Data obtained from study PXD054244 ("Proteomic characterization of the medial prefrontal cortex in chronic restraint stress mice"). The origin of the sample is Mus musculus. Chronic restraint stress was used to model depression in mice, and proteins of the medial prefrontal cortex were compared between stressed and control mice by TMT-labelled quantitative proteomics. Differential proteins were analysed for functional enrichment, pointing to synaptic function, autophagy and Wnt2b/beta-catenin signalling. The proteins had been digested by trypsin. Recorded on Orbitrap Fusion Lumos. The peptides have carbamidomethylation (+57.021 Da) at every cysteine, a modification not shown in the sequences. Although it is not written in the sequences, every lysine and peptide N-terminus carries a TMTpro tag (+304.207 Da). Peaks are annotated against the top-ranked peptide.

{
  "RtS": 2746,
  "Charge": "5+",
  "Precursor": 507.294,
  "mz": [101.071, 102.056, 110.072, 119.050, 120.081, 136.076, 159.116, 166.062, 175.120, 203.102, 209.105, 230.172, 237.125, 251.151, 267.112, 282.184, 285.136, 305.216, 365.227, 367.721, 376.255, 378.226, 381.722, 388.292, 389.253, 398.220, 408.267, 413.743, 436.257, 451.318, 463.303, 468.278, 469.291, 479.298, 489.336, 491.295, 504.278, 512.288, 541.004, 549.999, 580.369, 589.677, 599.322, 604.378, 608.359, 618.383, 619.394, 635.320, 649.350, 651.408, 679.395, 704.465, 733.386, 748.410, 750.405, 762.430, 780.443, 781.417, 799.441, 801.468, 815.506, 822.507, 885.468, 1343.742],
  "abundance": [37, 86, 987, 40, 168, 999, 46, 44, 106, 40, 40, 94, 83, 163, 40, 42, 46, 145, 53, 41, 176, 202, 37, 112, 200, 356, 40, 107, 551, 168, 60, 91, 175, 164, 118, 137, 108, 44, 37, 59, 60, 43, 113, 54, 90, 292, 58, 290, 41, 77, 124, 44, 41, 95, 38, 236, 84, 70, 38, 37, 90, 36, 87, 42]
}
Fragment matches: Imm-E = 102.056 | Imm-H = 110.072 | Imm-F = 120.081 | y1 = 175.120 | intact tag = 305.216 | b1 = 376.255 | b4²⁺ = 378.226 | y3 = 389.253 | b5²⁺ = 413.743 | b7³⁺ = 469.291 | b2 = 489.336 | y4 = 504.278 | b9³⁺ = 549.999 | b3 = 618.383 | y5 = 635.320 | y6 = 748.410 | y10²⁺ = 780.443 | int FKLE = 822.507 | y7 = 885.468
Peptide call: ALEHAFKLEHIMDLTR [almost certain]
Mods: only the fixed ones
Calculated mass: 2531.4179 Da
Backbone bonds with an ion: 13 of 15
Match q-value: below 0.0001
Stretches of unproven order: L8-E9, L14-T15